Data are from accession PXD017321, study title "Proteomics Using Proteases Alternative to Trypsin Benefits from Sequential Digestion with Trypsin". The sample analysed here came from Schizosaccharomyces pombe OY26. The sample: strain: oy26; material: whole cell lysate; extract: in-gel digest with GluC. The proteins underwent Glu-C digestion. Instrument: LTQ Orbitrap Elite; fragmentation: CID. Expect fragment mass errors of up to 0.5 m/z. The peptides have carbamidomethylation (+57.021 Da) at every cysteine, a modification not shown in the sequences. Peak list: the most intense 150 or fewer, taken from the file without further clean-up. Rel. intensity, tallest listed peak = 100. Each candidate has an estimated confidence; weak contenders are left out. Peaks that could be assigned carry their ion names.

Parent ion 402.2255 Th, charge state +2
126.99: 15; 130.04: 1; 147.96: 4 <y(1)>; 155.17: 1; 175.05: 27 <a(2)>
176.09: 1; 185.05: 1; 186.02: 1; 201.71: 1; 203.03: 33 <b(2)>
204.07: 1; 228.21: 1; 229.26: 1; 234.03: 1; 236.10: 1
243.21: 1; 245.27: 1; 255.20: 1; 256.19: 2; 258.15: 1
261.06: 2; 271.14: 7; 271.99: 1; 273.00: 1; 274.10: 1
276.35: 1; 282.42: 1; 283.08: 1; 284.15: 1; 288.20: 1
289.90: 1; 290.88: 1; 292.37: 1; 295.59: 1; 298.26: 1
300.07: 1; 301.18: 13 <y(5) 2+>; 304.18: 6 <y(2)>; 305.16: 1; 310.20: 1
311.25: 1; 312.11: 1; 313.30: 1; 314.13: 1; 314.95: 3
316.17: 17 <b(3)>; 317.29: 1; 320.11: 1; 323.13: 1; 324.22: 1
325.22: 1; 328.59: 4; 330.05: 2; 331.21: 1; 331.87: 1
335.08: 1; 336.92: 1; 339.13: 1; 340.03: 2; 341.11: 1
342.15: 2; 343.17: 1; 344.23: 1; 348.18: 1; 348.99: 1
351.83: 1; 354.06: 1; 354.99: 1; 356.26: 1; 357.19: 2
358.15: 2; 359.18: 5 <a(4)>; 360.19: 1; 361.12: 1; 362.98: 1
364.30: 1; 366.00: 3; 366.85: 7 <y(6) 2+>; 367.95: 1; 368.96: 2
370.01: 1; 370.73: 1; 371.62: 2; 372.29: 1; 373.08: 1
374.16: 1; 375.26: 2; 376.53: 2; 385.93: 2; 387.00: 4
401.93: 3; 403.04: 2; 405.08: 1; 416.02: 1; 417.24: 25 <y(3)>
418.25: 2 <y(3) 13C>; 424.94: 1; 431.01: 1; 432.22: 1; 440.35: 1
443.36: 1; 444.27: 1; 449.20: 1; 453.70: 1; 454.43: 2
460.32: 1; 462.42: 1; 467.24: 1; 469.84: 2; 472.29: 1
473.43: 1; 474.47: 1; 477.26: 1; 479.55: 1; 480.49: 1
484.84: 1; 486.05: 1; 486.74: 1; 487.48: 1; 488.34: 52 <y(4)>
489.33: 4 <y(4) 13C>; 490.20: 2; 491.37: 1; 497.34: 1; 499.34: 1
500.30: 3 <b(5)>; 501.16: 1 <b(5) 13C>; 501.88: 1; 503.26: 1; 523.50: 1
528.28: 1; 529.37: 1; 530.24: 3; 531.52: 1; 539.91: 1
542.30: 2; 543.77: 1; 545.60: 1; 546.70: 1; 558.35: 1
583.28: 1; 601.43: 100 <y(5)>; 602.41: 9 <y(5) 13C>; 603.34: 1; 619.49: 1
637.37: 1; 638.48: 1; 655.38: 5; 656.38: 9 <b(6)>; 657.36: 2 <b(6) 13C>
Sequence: AMLALRE
Certainty: very high, 99%
Elemental formula: C34H62N10O10S; Calculated monoisotopic mass: 802.4371 Da; Mass error: -0.8 ppm; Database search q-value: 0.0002; Measured neutral mass: 802.436 Da; Residues the ladder does not order: none